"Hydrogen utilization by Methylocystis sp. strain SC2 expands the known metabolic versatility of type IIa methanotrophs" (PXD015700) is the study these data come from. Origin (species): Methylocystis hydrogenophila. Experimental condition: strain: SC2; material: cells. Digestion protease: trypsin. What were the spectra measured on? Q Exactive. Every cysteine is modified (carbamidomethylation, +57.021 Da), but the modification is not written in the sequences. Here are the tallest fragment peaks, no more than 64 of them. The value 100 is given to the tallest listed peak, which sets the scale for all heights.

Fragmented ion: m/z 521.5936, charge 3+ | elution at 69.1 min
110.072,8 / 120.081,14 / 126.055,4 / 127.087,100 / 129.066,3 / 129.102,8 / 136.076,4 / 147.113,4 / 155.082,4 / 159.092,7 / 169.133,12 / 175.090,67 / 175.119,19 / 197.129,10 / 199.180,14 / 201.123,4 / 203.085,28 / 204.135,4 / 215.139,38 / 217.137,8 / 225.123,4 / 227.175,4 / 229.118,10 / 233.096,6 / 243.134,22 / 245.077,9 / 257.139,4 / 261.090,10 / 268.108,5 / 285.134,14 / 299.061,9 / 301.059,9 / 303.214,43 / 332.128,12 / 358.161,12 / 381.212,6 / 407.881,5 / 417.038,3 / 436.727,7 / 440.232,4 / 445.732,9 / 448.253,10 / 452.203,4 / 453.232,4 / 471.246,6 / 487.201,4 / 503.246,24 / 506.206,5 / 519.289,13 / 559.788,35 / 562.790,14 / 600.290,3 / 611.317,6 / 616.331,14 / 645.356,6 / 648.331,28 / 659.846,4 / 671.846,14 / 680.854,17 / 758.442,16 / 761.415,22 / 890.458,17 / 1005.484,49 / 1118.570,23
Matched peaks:
175.119 y1
303.214 y2
519.289 y4
648.331 y5
761.415 y6
381.212 y6 2+
890.458 y7
445.732 y7 2+
1005.484 y8
503.246 y8 2+
1118.570 y9
559.788 y9 2+
616.331 y10 2+
680.854 y11 2+
203.085 b2
332.128 b3
436.727 y7-H2O 2+
671.846 y11-H2O 2+
175.090 a2
199.180 II-CO internal
201.123 ID-CO internal
215.139 EI-CO internal
225.123 EI-H2O internal
227.175 II internal
229.118 ID internal
233.096 ME-CO internal
243.134 EI internal
245.077 DE internal
261.090 ME internal
358.161 IDE internal
471.246 EIID internal
487.201 DELE internal
Potential peptides:
1. AMEIIDELETDKR, probability 99%
Modified residues: none | Theoretical neutral mass: 1561.7658 Da | Precursor mass error: -4.3 ppm | Intensity explained: 65% | Backbone bonds with an ion: 10 of 12 | Neutral mass: 1561.759 Da